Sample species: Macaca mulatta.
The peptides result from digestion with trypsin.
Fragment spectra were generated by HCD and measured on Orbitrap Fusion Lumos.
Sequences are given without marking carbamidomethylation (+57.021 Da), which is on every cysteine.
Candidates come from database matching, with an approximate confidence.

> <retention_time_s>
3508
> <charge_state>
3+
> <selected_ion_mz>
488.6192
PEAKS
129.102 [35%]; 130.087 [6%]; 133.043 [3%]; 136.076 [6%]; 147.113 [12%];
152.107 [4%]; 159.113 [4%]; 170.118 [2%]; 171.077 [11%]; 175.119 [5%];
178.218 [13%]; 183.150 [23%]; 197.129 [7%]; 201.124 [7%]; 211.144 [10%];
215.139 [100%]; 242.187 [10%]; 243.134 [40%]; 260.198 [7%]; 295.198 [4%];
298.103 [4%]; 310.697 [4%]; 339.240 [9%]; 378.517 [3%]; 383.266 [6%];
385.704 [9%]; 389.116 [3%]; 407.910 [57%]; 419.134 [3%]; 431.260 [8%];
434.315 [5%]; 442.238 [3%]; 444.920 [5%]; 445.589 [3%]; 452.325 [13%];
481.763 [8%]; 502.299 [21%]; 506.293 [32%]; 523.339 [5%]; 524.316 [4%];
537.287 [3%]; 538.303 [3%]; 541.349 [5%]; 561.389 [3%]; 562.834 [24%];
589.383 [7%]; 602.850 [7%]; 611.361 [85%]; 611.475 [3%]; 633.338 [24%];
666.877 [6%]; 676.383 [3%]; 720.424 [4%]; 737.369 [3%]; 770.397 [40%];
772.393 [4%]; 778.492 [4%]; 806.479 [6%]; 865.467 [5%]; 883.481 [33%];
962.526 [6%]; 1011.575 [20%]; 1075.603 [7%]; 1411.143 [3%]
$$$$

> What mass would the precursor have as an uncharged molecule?
(m/z − 1.00728) × 3 = 1462.836 Da.

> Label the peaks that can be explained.
129.102 (y(1)-H2O+) | 130.087 (y(1)-NH3+) | 147.113 (y(1)+) | 183.150 (int. PL-CO) | 211.144 (int. PL) | 215.139 (a(2)+) | 242.187 (y(2)-H2O+) | 243.134 (b(2)+) | 260.198 (y(2)+) | 339.240 (int. PLK) | 385.704 (y(7)++) | 407.910 (y(11)+++) | 431.260 (y(4)+) | 452.325 (int. PLKL) | 502.299 (y(5)+) | 506.293 (y(9)++) | 562.834 (y(10)++) | 589.383 (int. PLKLH) | 602.850 (y(11)-NH3++) | 611.361 (y(11)++) | 633.338 (y(6)+) | 666.877 (y(12)-H2O++) | 720.424 (int. PLKLHM) | 770.397 (y(7)+) | 883.481 (y(8)+) | 1011.575 (y(9)+)

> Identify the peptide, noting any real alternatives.
LEPLKLHMAGNLK
Assignment confidence: firm
Other contenders: nothing close